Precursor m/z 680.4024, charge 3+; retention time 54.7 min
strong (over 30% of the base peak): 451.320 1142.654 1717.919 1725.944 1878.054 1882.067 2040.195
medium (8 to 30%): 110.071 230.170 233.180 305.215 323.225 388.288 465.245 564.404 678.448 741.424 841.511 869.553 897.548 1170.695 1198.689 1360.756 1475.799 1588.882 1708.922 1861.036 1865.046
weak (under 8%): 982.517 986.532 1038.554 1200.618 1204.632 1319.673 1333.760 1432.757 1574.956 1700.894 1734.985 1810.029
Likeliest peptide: (tmtpro)-C(cam)K(tmtpro)PGFYNLK(tmtpro) (confidence 0.99)
Precursor error: -0.1 ppm
Matched intensity: 32%
Bond coverage: 6 of 8
Protein match: Basement membrane-specific heparan sulfate proteoglycan core protein (Lama1, D4A409)
Location: 492-500
Observed mass: 2038.185 Da
Matched peaks: 1142.654 = y7, 451.320 = y1, 1475.799 = b7, 305.215 = tag ion, 897.548 = b2, 841.511 = y4, 1198.689 = b5, 678.448 = y3, 564.404 = y2, 1170.695 = a5, 465.245 = b1, 1588.882 = b8, 869.553 = a2, 1574.956 = y8

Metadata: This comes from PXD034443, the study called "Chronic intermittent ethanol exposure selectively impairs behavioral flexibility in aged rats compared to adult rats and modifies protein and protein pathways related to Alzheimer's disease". Sample origin: Rattus norvegicus. Conditions of this sample: material: hippocampus; time: aged (70 weeks old at start); tmt mix: ethanol gavage and water gavage rats; fraction: 22. Proteins were proteolysed with trypsin. The mass spectrometer was Q Exactive HF.